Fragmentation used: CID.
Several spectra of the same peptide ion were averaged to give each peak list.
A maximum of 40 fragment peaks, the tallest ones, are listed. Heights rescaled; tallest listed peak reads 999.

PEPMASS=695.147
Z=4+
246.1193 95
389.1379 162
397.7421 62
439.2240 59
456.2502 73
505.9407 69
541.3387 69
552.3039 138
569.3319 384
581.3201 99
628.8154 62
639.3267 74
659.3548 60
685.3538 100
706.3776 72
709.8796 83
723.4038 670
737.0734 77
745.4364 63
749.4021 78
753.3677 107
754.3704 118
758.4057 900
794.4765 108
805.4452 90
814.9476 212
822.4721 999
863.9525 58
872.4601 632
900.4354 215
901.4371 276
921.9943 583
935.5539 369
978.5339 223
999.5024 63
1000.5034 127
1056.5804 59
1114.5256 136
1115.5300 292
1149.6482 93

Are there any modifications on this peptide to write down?
Nope.

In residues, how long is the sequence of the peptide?
It has 25 residues.

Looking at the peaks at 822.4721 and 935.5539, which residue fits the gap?
Observed difference: 113.0818. Matching residue: leucine or isoleucine (L/I). Residue mass: 113.0841.

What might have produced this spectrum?
KNVNLPGVIVDLPTLTDKDKEDILK, almost certain, 99%

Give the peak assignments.
439.2240 -> b4-17, 456.2502 -> b4, 505.9407 -> y13(3+), 541.3387 -> a5, 569.3319 -> b5, 581.3201 -> internal PGVIVD, 659.3548 -> y11(2+), 706.3776 -> b7-17, 709.8796 -> y12(2+), 723.4038 -> b7, 737.0734 -> y20(3+), 745.4364 -> y6, 749.4021 -> y13-18(2+), 758.4057 -> y13(2+), 794.4765 -> a8, 805.4452 -> b8-17, 814.9476 -> y14(2+), 822.4721 -> b8, 863.9525 -> y15-17(2+), 872.4601 -> y15(2+), 921.9943 -> y16(2+), 935.5539 -> b9, 978.5339 -> y17(2+), 1056.5804 -> y19(2+), 1149.6482 -> b11